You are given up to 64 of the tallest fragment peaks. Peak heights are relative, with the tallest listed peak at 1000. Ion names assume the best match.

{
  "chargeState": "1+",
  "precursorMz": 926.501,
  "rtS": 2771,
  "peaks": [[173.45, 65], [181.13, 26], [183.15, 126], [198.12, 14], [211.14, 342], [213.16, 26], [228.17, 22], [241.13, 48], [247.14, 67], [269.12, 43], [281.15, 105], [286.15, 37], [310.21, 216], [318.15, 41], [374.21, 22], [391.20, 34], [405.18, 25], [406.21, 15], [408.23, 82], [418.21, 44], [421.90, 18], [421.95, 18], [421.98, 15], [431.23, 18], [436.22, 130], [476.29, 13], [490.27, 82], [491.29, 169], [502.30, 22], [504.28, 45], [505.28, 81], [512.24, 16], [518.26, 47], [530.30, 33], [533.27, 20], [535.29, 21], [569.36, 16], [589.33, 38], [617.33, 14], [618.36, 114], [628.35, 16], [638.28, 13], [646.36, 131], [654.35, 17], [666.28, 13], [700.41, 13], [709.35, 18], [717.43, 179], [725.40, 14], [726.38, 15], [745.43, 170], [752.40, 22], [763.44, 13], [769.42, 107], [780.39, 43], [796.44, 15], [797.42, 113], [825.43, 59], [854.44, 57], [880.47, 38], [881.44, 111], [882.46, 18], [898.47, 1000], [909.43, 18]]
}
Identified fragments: 717.43 (a7), 745.43 (b7), 491.29 (y4), 646.36 (b6), 436.22 (b4), 618.36 (a6), 281.15 (y2), 408.23 (a4), 505.28 (a5), 418.21 (b4-H2O), 780.39 (y7-H2O), 533.27 (b5), 654.35 (y5), 628.35 (b6-H2O)
Interpretation: KSGYPLVY
Assignment confidence: 0.98
Runners-up: none in contention
Mods: none | Molecular formula: C45H67N9O12 | Explained intensity: 29% | Bond coverage: 5 of 7 | From protein: Zinc finger protein 503 (ZNF503, Q96F45) | Position in protein: 463-470 | Stretches of unproven order: K1-G3

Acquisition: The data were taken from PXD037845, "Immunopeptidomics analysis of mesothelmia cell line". Source organism: Homo sapiens. These peptides were analyzed without prior protease digestion. Instrument | Orbitrap Fusion.